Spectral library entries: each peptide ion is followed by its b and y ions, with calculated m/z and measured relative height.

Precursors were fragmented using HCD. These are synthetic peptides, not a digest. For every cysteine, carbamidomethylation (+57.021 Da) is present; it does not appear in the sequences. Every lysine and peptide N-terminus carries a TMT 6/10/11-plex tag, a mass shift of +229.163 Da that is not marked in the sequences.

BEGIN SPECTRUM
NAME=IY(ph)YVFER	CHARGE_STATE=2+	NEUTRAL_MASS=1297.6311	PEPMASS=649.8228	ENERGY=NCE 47
(175.12,100) y1
(304.16,16) y2
(343.25,42) b1
(451.23,12) y3
(550.30,5) y4
(586.28,36) b2
(713.36,4) y5
(749.35,22) b3
(848.42,6) b4
(956.39,2) y6
(1124.53,1) b6
END SPECTRUM

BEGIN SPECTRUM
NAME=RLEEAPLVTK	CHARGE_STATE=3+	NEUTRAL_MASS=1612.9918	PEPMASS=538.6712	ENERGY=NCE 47
(193.64,14) b1²⁺
(250.18,2) b2²⁺
(314.70,45) b3²⁺
(376.28,57) y1
(379.22,72) b4²⁺
(386.27,14) b1
(414.74,33) b5²⁺
(463.27,65) b6²⁺
(477.32,100) y2
(499.36,3) b2
(519.81,9) b7²⁺
(569.35,1) b8²⁺
(576.39,45) y3
(628.40,15) b3
(689.48,15) y4
(757.44,38) b4
(786.53,6) y5
(828.48,16) b5
(925.53,2) b6
(1038.61,4) b7
END SPECTRUM

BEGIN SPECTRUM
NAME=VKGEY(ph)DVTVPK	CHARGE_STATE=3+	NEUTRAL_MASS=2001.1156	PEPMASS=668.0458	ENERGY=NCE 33
(237.17,6) y2²⁺
(329.24,6) b1
(343.75,12) b2²⁺
(372.26,4) b3²⁺
(376.28,8) y1
(436.78,10) b4²⁺
(473.33,100) y2
(558.30,4) b5²⁺
(572.40,12) y3
(615.81,75) b6²⁺
(665.35,36) b7²⁺
(673.44,18) y4
(715.87,22) b8²⁺
(765.40,24) b9²⁺
(772.51,17) y5
(837.45,6) y10²⁺
(1316.63,2) y9
(1329.69,2) b7
(1529.80,2) b9
END SPECTRUM